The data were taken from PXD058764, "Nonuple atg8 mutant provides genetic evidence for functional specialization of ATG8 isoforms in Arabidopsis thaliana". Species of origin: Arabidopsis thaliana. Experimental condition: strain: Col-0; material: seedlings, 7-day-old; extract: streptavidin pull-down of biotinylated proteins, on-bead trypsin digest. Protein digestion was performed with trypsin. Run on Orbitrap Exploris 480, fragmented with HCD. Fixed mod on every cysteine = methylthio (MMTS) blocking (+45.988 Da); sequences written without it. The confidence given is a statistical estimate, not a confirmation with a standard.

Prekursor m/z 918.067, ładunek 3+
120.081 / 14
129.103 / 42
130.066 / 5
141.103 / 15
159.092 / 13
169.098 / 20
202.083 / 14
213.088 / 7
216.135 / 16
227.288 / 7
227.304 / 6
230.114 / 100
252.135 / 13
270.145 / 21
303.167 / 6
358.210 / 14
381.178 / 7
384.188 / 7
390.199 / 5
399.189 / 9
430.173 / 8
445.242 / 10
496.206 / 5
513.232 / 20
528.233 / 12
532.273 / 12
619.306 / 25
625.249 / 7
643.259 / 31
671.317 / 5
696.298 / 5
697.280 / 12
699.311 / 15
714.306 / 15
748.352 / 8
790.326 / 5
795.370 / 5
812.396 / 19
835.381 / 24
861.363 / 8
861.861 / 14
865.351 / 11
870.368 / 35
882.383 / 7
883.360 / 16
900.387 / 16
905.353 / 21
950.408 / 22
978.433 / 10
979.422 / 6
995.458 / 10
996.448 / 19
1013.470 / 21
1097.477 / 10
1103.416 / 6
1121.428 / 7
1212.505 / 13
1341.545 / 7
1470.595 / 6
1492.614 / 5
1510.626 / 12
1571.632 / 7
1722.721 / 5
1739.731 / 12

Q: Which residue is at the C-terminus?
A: Asparagine, i.e. N.

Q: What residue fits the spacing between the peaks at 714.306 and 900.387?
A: They sit 186.081 apart, and that matches tryptophan (W) (residue mass 186.079).

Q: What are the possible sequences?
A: SNPATNEWIPATEEDFDSESSSKPN [secure]

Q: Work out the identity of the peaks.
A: F immonium 120.081; internal PA-CO 141.103; W immonium 159.092; internal PA 169.098; b2 202.083; y2-NH3 213.088; internal SK 216.135; y2 230.114; internal PAT-H2O 252.135; internal PAT 270.145; internal SSK 303.167; y3 358.210; internal NPAT 384.188; internal SSSK 390.199; internal PATE 399.189; internal NEW 430.173; y4 445.242; internal PATNE 513.232; internal PATEE 528.233; y5 532.273; y6 619.306; internal PATEED 643.259; b7-H2O 696.298; b7-NH3 697.280; internal PATNEW 699.311; b7 714.306; y7 748.352; y8 835.381; y16-H2O^2 861.363; y16-NH3^2 861.861; y16^2 870.368; b8-H2O 882.383; b8-NH3 883.360; b8 900.387; y9 950.408; b9-H2O 995.458; b9-NH3 996.448; b9 1013.470; y10 1097.477; y11 1212.505; y12 1341.545; y13 1470.595; y14 1571.632; y16 1739.731

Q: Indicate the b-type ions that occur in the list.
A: b2, b7, b8 and b9.

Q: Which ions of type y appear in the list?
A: y2, y3, y4, y5, y6, y7, y8, y9, y10, y11, y12, y13, y14 and y16.

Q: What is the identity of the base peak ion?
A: Ion: y2. m/z: 230.114. Corresponds to the last 2 residues (PN), charge 1+.